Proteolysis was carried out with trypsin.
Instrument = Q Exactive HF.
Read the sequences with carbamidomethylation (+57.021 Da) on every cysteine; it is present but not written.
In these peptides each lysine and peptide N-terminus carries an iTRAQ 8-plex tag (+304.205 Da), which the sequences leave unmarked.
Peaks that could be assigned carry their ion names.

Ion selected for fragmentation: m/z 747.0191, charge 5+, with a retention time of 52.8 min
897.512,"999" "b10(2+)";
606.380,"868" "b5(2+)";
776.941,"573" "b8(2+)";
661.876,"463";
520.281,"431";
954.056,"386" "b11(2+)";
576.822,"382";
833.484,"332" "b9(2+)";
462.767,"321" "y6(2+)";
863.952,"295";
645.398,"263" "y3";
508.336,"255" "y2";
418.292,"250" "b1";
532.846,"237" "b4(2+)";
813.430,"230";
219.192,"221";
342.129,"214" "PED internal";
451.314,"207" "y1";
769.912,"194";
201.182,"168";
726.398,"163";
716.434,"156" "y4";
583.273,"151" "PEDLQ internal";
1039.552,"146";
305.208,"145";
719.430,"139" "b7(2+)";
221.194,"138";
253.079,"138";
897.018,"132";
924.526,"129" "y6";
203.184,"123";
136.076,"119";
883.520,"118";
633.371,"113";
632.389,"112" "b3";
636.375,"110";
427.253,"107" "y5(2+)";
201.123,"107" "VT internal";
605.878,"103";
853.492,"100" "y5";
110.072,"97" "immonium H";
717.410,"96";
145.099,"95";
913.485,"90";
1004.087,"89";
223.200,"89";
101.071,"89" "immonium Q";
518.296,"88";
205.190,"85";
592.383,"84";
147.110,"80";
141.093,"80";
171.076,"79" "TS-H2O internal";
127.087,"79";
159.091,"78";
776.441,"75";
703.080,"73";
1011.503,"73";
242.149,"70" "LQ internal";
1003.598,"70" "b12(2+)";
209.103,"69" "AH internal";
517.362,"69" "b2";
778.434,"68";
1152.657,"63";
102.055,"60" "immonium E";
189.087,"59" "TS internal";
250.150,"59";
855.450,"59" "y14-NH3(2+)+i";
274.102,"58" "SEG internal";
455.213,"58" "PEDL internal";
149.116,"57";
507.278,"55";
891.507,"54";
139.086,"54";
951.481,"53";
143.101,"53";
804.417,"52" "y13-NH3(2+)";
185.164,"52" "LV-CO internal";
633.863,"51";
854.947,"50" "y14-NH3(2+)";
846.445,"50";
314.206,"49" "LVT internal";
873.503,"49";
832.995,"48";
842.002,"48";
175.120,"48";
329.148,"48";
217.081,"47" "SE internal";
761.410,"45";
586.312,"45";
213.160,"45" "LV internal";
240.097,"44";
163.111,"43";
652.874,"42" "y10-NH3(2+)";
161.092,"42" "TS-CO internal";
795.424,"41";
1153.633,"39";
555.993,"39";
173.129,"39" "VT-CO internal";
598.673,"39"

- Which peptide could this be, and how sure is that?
  1. LVDKFPEDLQLVTSSEGILNAHAHGK (99%)

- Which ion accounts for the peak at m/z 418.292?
  The peak at m/z 418.292 is the ion b1, which here means the first residue (L), charge 1+.

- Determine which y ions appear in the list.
  y1, y2, y3, y4, y5 and y6.

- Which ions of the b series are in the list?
  b1, b2, b3, b4, b5, b7, b8, b9, b10, b11 and b12.